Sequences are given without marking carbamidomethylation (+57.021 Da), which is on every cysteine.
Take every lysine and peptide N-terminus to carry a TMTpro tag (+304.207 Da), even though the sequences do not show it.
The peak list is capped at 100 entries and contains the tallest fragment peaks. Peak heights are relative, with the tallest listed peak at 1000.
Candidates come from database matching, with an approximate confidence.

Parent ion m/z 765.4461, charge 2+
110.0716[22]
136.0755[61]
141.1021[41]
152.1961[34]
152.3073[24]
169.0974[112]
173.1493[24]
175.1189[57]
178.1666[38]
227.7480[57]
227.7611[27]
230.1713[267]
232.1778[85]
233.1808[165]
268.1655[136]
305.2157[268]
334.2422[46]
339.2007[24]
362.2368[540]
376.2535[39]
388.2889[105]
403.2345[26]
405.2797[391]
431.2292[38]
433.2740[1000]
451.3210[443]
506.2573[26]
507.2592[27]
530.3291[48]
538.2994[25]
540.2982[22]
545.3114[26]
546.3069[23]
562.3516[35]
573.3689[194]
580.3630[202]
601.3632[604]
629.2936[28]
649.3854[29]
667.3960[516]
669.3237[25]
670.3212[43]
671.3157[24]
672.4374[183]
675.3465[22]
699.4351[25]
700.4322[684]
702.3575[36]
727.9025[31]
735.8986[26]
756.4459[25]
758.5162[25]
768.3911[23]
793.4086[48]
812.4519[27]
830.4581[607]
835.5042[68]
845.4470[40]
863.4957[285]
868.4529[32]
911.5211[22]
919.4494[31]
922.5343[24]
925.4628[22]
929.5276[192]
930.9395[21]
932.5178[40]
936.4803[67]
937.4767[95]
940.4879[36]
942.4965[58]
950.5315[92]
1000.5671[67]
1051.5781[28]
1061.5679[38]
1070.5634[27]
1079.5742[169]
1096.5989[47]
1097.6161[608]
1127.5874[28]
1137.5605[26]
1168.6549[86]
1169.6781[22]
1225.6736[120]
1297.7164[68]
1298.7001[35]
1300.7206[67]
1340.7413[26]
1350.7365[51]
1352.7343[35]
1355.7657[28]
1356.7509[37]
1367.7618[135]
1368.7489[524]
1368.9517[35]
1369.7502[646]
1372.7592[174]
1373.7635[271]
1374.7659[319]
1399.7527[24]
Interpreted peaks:
y1 +K: 451.32
y2 +E: 580.36
y3 +S: 667.40
y4 +Y: 830.46
y5 +V: 929.53
y6 +A: 1000.57
y7 +P: 1097.62
y8 +A: 1168.65
b1 +G: 362.24
b2 +A: 433.27
b3 +P: 530.33
b4 +A: 601.36
b5 +V: 700.43
b6 +Y: 863.50
b7 +S: 950.53
b8 +E: 1079.57
y2-H2O: 562.35
y3-H2O: 649.39
y4-H2O: 812.45
y5-H2O: 911.52
b7-H2O: 932.52
b8-H2O: 1061.57
a1: 334.24
a2: 405.28
a4: 573.37
a5: 672.44
a6: 835.50
a7: 922.53
a8: 1051.58
parent-H2O^2: 756.45
int AP-CO: 141.10
int AP: 169.10
int PAV: 268.17
int APAV: 339.20
int PAVY: 431.23
imm Y: 136.08
intact tag: 305.22
Sequences that fit:
* GAPAVYSEK, probability 0.99
Theoretical neutral mass: 1528.8746 Da
Matched intensity: 63%
Cleavages seen: 8 of 8
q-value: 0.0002
Protein's organism: Homo sapiens
Precursor neutral mass: 1528.878 Da
Residues whose order the peaks leave open: none

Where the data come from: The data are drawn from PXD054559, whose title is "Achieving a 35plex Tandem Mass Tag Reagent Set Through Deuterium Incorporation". The material is from Homo sapiens. Digestion enzyme: trypsin. Peptide fragmentation: HCD.